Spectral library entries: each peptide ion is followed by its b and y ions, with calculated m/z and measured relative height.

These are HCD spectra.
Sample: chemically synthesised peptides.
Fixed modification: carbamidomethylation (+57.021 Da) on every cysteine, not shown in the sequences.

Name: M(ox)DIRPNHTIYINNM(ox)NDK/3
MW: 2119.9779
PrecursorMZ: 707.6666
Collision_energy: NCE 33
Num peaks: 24
147.113 204 y(1)
262.140 132 y(2)
263.070 142 b(2)
376.183 154 y(3)
432.698 41 y(7)(2+)
440.708 538 b(7)(2+)
491.232 999 b(8)(2+)
523.218 70 y(4)
532.255 65 b(4)
547.774 250 b(9)(2+)
621.295 62 y(10)(2+)
629.306 200 b(10)(2+)
629.308 200 b(5)
637.261 153 y(5)
685.848 53 b(11)(2+)
689.825 67 y(11)(2+)
743.350 384 b(6)
751.304 431 y(6)
864.388 336 y(7)
880.409 169 b(7)
1027.451 667 y(8)
1140.535 239 y(9)
1241.583 115 y(10)
1257.604 59 b(10)

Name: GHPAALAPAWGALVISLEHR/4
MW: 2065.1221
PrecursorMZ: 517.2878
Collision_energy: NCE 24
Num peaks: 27
195.088 31 b(2)
274.153 38 b(6)(2+)
277.656 23 y(4)(2+)
309.672 137 b(7)(2+)
312.178 25 y(2)
358.198 100 b(8)(2+)
377.714 42 y(6)(2+)
427.248 38 y(7)(2+)
427.575 31 y(11)(3+)
434.215 123 b(5)
441.220 39 y(3)
483.605 999 y(13)(3+)
507.284 72 y(14)(3+)
515.267 24 b(11)(2+)
519.309 66 y(9)(2+)
547.299 334 b(6)
547.819 192 y(10)(2+)
554.305 47 y(4)
618.336 660 b(7)
640.859 274 y(11)(2+)
676.378 172 y(12)(2+)
724.904 642 y(13)(2+)
754.421 125 y(6)
760.423 34 y(14)(2+)
786.426 87 b(9)
853.489 47 y(7)
966.573 22 y(8)

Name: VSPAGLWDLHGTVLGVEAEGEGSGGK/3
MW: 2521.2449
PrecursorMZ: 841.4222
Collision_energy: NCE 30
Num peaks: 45
147.113 40 y(1)
187.108 397 b(2)
204.134 64 y(2)
261.156 145 y(3)
284.160 36 b(3)
348.188 114 y(4)
355.198 65 b(4)
360.662 11 y(8)(2+)
405.209 406 y(5)
412.219 39 b(5)
460.701 31 y(10)(2+)
510.236 17 y(11)(2+)
534.252 114 y(6)
591.273 796 y(7)
595.288 72 y(13)(2+)
617.814 88 b(12)(2+)
667.349 25 b(13)(2+)
711.382 20 b(7)
720.316 509 y(8)
752.401 52 b(15)(2+)
791.353 795 y(9)
848.929 161 y(18)(2+)
866.457 12 b(17)(2+)
901.975 18 b(18)(2+)
906.442 89 y(19)(2+)
920.396 892 y(10)
995.007 12 b(20)(2+)
999.482 363 y(20)(2+)
1019.464 215 y(11)
1056.024 92 y(21)(2+)
1076.485 999 y(12)
1084.535 539 y(22)(2+)
1120.053 353 y(23)(2+)
1160.066 79 b(24)(2+)
1168.579 616 y(24)(2+)
1189.570 451 y(13)
1212.095 95 y(25)(2+)
1234.621 62 b(12)
1288.638 90 y(14)
1333.690 36 b(13)
1389.686 62 y(15)
1446.707 210 y(16)
1503.795 29 b(15)
1583.766 50 y(17)
1696.850 26 y(18)

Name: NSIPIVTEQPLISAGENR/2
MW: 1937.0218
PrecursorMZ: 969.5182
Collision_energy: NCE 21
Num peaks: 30
175.119 13 y(1)
202.082 58 b(2)
289.162 14 y(2)
315.166 261 b(3)
412.219 19 b(4)
418.204 9 y(3)
475.226 37 y(4)
525.303 29 b(5)
546.263 32 y(5)
624.372 70 b(6)
633.295 184 y(6)
725.419 18 b(7)
746.379 33 y(7)
812.439 999 y(15)(2+)
854.462 31 b(8)
859.463 7 y(8)
868.981 85 y(16)(2+)
912.497 10 y(17)(2+)
956.516 263 y(9)
982.520 79 b(9)
1084.575 99 y(10)
1192.657 14 b(11)
1213.617 65 y(11)
1305.741 40 b(12)
1314.665 196 y(12)
1392.773 6 b(13)
1413.733 80 y(13)
1463.810 6 b(14)
1526.817 14 y(14)
1623.870 293 y(15)

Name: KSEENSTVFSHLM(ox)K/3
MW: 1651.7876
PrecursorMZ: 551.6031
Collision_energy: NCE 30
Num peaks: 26
147.113 342 y(1)
147.578 35 y(2)(2+)
173.092 124 b(3)(2+)
216.134 65 b(2)
272.649 57 y(4)(2+)
294.148 145 y(2)
316.165 176 y(5)(2+)
345.177 62 b(3)
389.699 395 y(6)(2+)
407.232 187 y(3)
439.234 162 y(7)(2+)
474.219 79 b(4)
533.273 138 y(9)(2+)
544.291 237 y(4)
588.262 134 b(5)
623.789 68 b(11)(2+)
631.323 534 y(5)
654.816 80 y(11)(2+)
675.294 160 b(6)
680.331 131 b(12)(2+)
753.848 171 b(13)(2+)
762.854 312 y(13)(2+)
776.342 472 b(7)
778.392 999 y(6)
875.411 388 b(8)
877.460 371 y(7)

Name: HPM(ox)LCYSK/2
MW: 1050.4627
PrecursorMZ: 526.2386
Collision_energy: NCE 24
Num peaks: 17
147.113 86 y(1)
234.145 82 y(2)
235.119 184 b(2)
328.138 14 b(5)(2+)
382.154 3 b(3)
397.208 27 y(3)
409.670 3 b(6)(2+)
453.186 23 b(7)(2+)
457.709 999 y(7)(2+)
495.238 15 b(4)
557.239 22 y(4)
655.269 46 b(5)
670.323 40 y(5)
817.358 112 y(6)
818.332 89 b(6)
905.364 69 b(7)
914.411 386 y(7)

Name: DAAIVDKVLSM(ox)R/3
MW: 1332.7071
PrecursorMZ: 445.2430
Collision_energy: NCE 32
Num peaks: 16
175.119 999 y(1)
187.071 947 b(2)
258.108 393 b(3)
371.193 100 b(4)
375.221 313 y(6)(2+)
409.186 257 y(3)
432.734 362 y(7)(2+)
470.261 100 b(5)
482.268 436 y(8)(2+)
522.270 721 y(4)
538.810 342 y(9)(2+)
574.329 289 y(10)(2+)
621.339 571 y(5)
749.434 247 y(6)
864.461 363 y(7)
963.529 189 y(8)